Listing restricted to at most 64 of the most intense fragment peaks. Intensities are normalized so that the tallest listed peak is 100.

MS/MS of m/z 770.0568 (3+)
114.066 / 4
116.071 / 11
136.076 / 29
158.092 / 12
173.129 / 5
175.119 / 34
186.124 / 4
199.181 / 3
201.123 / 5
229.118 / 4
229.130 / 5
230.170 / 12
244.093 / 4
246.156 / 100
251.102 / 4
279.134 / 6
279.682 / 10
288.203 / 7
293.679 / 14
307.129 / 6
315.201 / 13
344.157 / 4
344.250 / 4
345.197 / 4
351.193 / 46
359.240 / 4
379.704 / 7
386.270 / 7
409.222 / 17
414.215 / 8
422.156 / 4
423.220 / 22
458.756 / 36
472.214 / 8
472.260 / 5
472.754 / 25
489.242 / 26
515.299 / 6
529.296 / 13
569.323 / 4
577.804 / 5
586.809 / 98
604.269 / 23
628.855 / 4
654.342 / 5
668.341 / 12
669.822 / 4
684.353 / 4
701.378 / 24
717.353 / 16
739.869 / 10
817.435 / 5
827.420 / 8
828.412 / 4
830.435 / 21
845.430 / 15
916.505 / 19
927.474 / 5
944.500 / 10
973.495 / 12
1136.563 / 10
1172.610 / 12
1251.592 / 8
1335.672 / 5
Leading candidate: (tmt)-RAEDGSVIDYE(me)LIDQDAR (confidence 90%)
Modifications: a TMT 6/10/11-plex tag on the N-terminus and methylation on E11
Precursor error: -2.6 ppm
Share of listed intensity explained: 83%
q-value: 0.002
Species: Mus musculus
Residues whose order the peaks leave open: A2-E3, Q15-D16
Peak annotations:
175.119: y1
246.156: y2
489.242: y4
604.269: y5
717.353: y6
830.435: y7
973.495: y8
1136.563: y9
1251.592: y10
386.270: b1
293.679: b3(2+)
701.378: b4
351.193: b4(2+)
379.704: b5(2+)
845.430: b6
423.220: b6(2+)
944.500: b7
472.754: b7(2+)
529.296: b8(2+)
1172.610: b9
586.809: b9(2+)
1335.672: b10
668.341: b10(2+)
739.869: b11(2+)
158.092: y1-NH3
229.130: y2-NH3
344.157: y3-NH3
472.214: y4-NH3
569.323: b3-NH3
684.353: b4-NH3
827.420: b6-H2O
828.412: b6-NH3
414.215: b6-H2O(2+)
927.474: b7-NH3
577.804: b9-H2O(2+)
817.435: a6
916.505: a7
201.123: int. ID-CO
229.118: int. ID
244.093: int. DQ
279.134: int. YE(me)-CO
307.129: int. YE(me)
422.156: int. DYE(me)
136.076: imm(Y)
230.170: tag ion

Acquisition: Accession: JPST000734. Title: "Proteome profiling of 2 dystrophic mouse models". In terms of species, the sample is from Mus musculus. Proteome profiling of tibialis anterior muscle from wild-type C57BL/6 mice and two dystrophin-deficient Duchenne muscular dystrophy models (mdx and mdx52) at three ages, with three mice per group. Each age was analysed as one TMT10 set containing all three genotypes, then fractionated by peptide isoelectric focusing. Conditions of this sample: strain: C57BL/6 background; material: tibialis anterior muscle; health: mixed: healthy and Duchenne muscular dystrophy models; time: 80 weeks of age; multiplexed genotypes: wild type, mdx, mdx52 (3 mice each); fraction: IEF fraction 13. The digest was prepared with trypsin. Instrument and fragmentation method: Q Exactive, HCD.